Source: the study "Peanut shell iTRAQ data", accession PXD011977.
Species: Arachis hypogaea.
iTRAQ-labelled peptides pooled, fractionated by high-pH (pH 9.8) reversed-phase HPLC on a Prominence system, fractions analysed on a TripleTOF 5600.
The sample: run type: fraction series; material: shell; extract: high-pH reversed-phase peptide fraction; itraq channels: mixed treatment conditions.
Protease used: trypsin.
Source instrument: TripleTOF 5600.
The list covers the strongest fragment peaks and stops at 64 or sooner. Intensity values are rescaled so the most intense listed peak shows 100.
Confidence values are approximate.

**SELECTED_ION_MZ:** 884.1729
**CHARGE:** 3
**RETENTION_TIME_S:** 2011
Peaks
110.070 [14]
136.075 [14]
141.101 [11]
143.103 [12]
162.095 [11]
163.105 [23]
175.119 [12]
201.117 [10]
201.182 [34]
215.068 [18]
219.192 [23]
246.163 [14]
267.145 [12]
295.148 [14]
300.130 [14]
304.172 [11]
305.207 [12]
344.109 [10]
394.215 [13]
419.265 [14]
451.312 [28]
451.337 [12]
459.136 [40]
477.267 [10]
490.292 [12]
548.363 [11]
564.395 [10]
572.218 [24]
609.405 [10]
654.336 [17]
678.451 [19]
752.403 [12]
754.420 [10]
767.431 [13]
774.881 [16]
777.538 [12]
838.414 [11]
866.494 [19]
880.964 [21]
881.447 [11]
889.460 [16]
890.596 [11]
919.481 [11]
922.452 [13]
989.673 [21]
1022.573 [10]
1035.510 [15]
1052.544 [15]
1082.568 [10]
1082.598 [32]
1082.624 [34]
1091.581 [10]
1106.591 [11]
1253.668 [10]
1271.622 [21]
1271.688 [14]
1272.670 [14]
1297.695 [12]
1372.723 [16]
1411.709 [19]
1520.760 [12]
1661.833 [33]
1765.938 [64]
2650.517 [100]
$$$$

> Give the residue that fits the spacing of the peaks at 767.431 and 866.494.
The spacing comes out at 99.063. That corresponds to valine (V), residue mass 99.068.

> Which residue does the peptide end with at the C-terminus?
Lysine [K].

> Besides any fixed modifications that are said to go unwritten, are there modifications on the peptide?
Yes, record an iTRAQ 8-plex tag on the N-terminus and an iTRAQ 8-plex tag on K19.

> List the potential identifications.
(+304.21)-GYELVSGGTENHLVLVNLK(+304.21)
P(correct): 0.99
Next best: none

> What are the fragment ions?
2650.517	precursor
1661.833	b_13
451.312	y_1
880.964	b_14++
989.673	y_6
678.451	y_3
866.494	b_5
1411.709	b_11
654.336	b_3
774.881	b_12++
110.070	immonium H
136.075	immonium Y
767.431	b_4
890.596	y_5
564.395	y_2
1091.581	b_18-H2O++

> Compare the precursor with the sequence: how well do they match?
The error is +0.7 ppm relative to the theoretical m/z of 884.1723.

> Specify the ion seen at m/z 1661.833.
m/z 1661.833 is assigned as b_13, that is, the first 13 residues (GYELVSGGTENHL), charge 1+.

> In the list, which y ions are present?
y1, y2, y3, y5 and y6.